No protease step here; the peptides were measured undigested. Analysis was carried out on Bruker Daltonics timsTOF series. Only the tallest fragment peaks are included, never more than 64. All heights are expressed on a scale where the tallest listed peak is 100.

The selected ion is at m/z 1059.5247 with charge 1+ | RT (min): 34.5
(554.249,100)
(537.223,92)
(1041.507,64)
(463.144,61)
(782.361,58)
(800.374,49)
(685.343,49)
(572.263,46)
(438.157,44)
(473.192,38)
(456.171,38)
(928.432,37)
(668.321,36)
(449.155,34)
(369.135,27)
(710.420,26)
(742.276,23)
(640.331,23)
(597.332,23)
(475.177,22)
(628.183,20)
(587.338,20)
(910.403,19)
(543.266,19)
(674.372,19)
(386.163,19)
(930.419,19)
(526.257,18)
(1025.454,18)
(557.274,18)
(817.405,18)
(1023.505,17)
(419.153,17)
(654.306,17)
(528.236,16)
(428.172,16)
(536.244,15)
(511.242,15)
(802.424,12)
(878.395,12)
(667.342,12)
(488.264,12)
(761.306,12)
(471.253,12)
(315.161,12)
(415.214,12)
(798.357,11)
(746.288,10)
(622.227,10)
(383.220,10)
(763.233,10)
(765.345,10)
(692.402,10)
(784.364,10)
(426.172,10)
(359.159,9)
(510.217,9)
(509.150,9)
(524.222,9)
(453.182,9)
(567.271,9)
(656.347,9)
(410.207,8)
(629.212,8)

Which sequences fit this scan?
QEQSVLDQL - confident, 99%

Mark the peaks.
* 554.25 = b5-H2O
* 1041.51 = precursor-H2O
* 782.36 = b7-H2O
* 800.37 = b7
* 685.34 = b6
* 572.26 = b5
* 473.19 = b4
* 456.17 = b4-NH3
* 928.43 = b8
* 668.32 = b6-NH3
* 587.34 = y5
* 910.40 = b8-H2O
* 674.37 = y6
* 386.16 = b3
* 802.42 = y7
* 667.34 = b6-H2O
* 488.26 = y4
* 315.16 = int. QSV
* 415.21 = int. SVLD
* 656.35 = y6-H2O

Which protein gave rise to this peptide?
Plectin (PLEC, Q15149), residues 2208 to 2216.

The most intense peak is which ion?
The signal at m/z 554.249 corresponds to b5-H2O, namely the first 5 residues (QEQSV), charge 1+ after loss of water.

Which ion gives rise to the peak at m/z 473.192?
The ion b4 gives the peak at m/z 473.192; it corresponds to the first 4 residues (QEQS), charge 1+.